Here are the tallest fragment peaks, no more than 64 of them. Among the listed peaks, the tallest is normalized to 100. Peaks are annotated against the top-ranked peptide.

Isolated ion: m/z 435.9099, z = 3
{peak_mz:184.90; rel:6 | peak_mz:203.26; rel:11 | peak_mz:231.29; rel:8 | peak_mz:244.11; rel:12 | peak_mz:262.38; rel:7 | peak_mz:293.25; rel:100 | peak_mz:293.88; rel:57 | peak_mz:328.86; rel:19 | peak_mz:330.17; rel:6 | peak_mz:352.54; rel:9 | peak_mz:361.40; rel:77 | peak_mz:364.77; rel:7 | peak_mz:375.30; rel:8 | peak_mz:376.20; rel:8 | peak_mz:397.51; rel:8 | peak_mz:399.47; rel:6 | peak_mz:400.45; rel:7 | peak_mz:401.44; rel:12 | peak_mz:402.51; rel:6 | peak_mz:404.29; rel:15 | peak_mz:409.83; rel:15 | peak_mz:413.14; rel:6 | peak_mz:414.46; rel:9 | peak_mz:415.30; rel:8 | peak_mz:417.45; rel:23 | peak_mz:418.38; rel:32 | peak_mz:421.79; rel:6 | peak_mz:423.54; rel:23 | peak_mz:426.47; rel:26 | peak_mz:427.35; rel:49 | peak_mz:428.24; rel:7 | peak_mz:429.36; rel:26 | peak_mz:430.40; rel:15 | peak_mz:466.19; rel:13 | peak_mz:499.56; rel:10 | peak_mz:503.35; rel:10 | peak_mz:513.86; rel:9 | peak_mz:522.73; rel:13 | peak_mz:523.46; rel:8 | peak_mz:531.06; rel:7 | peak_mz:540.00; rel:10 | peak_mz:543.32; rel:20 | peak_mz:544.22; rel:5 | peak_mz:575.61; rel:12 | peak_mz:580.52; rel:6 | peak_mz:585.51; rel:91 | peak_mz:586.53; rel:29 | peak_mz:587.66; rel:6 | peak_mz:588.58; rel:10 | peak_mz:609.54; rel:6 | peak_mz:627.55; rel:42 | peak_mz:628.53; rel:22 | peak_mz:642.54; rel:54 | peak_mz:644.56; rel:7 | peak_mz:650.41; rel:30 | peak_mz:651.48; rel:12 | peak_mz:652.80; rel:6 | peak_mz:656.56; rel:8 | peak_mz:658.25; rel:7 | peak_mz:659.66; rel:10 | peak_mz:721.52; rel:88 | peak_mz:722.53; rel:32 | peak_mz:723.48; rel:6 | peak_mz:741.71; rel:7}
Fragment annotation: 262.38 [y2 +SR] | 375.30 [y3 +L] | 585.51 [y5 +PI] | 293.25 [y5²⁺] | 656.56 [y6 +A] | 328.86 [y6²⁺] | 503.35 [b5] | 650.41 [b6 +F] | 721.52 [b7 +A] | 361.40 [b7²⁺] | 409.83 [b8²⁺ +P] | 466.19 [b9²⁺ +I] | 586.53 [y5+i] | 651.48 [b6+i] | 722.53 [b7+i]
Sequences that fit:
1) KDASTFAPILSR (very high, 99%)
Mods: none; Elemental formula: C58H96N16O18; Explained intensity: 44%; Bonds covered: 6 of 11; Measured neutral mass: 1304.708 Da

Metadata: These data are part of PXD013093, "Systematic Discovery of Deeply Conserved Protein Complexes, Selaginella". The sample analysed here came from Selaginella moellendorffii. Conditions of this sample: run type: fraction series; material: green tissue; extract: native protein extract, size exclusion chromatography; fraction: SEC fraction 12. Digestion enzyme: trypsin. Data acquired on Orbitrap Fusion Lumos. The fragment scans are low resolution (about ±0.5 m/z).